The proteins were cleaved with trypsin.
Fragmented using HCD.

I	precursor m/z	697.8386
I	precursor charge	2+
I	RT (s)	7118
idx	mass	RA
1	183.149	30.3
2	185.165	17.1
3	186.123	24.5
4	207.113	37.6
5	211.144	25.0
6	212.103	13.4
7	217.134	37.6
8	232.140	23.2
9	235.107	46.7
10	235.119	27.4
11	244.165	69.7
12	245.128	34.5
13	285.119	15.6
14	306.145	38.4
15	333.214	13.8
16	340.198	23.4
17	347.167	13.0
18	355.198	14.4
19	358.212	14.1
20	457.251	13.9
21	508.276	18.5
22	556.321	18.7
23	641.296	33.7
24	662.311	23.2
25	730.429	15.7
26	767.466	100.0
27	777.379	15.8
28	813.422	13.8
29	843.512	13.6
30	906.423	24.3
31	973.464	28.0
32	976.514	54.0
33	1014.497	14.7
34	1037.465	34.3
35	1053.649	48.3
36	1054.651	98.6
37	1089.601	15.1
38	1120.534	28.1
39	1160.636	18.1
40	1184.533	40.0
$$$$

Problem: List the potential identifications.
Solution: LPFMESM[Oxidation]GLEPK, 99%

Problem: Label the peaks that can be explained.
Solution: 244.17 y2 +PK; 777.38 y7; 906.42 y8 +E; 1037.47 y9 +M; 1184.53 y10 +F; 641.30 y11++ +P; 211.14 b2 +LP; 358.21 b3 +F; 355.20 y3-H2O; 973.46 y9-CH4SO; 1120.53 y10-CH4SO; 340.20 b3-H2O; 183.15 a2
Looks chimeric with: RSNVVAGESGGITQHIGAYEVSLDDGR (4+, m/z 697.60): 232.14 y2; 347.17 y3; 457.25 b4; 556.32 b5; 662.31 y6; 813.42 b8; 1014.50 b11